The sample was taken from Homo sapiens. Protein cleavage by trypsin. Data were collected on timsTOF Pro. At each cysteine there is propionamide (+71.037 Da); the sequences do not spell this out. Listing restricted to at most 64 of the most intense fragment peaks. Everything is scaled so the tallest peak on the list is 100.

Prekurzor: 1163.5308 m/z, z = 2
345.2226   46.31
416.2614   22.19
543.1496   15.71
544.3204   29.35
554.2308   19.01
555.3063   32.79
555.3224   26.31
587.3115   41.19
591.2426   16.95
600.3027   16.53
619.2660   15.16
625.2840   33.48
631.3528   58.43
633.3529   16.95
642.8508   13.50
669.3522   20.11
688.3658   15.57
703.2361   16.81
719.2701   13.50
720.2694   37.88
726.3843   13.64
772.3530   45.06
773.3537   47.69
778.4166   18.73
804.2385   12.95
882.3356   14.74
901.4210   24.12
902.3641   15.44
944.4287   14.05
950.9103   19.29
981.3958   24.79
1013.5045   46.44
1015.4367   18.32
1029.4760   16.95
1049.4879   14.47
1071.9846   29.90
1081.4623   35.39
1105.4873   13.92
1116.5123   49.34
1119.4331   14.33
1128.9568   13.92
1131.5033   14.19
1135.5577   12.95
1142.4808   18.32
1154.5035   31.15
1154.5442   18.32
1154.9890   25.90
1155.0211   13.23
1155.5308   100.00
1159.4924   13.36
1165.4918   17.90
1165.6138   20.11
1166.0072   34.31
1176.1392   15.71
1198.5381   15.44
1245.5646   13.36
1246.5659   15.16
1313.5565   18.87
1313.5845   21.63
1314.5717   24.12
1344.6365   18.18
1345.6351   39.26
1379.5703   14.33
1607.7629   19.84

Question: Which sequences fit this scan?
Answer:
  AILQENGCLSDSDMFSQAGLR (90%)

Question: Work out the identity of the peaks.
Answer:
mz,ion
345.2226,y3
416.2614,y4
544.3204,y5
631.3528,y6
778.4166,y7
1313.5845,y12
950.9103,y17 2+
555.3063,b5
669.3522,b6
726.3843,b7
1013.5045,b9
1198.5381,b11-NH3
1154.5442,precursor-H2O 2+
1155.0211,precursor-NH3 2+

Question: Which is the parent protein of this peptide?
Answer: Leucine-rich PPR motif-containing protein, mitochondrial (LRPPRC, P42704), residues 493 to 513.

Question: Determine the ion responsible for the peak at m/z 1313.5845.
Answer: You are looking at y12 at m/z 1313.5845, which corresponds to the last 12 residues (SDSDMFSQAGLR), charge 1+.

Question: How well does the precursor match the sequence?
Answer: From the calculated m/z, 1163.5437, an error of -11.1 ppm follows.

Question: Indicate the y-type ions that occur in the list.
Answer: y3, y4, y5, y6, y7, y12 and y17.